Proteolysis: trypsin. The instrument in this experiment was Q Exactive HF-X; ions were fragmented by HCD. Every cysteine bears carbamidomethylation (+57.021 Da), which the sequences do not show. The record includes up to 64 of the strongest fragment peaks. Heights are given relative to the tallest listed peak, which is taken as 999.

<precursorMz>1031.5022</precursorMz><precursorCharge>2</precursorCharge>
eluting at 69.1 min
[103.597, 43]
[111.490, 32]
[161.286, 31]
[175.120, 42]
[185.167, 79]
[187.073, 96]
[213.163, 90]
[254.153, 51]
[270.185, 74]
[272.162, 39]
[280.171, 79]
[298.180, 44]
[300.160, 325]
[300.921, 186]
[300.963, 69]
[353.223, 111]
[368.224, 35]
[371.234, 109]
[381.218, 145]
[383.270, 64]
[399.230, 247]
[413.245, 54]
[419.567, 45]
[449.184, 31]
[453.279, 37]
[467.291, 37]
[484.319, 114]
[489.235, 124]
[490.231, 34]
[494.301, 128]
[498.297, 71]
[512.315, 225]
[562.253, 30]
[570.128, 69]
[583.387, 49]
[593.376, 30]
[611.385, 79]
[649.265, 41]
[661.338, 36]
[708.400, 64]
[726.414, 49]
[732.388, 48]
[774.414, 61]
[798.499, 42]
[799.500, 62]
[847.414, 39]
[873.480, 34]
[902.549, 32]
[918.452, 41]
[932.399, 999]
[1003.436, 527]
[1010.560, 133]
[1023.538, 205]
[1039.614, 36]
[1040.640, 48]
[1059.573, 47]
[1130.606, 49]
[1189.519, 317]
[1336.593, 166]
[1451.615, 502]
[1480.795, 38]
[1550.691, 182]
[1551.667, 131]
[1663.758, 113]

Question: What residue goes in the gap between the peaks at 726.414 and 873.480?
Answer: The match is phenylalanine (F): gap 147.066, residue mass 147.068.

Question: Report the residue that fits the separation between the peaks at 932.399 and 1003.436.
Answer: A residue mass of 71.037, that of alanine (A), matches the observed gap of 71.037.

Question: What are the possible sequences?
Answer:
1. EGLVLVDFWAPWCGPCR | 99%

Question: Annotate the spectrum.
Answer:
* 932.399 = y7
* 1003.436 = y8
* 1451.615 = y11
* 300.160 = b3
* 1189.519 = y9
* 399.230 = b4
* 512.315 = b5
* 1550.691 = y12
* 1336.593 = y10
* 381.218 = b4-H2O
* 494.301 = b5-H2O
* 489.235 = y4
* 484.319 = a5
* 1663.758 = y13
* 371.234 = a4
* 187.073 = b2
* 213.163 = internal LV
* 185.167 = internal LV-CO
* 611.385 = b6
* 270.185 = internal GLV
* 383.270 = internal GLVL
* 708.400 = b7-H2O
* 583.387 = a6
* 1130.606 = b10
* 726.414 = b7
* 1059.573 = b9
* 175.120 = y1
* 649.265 = y5
* 272.162 = a3
* 873.480 = b8
* 593.376 = b6-H2O

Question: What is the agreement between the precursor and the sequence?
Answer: Theoretical m/z 1031.4873; mass error +14.4 ppm.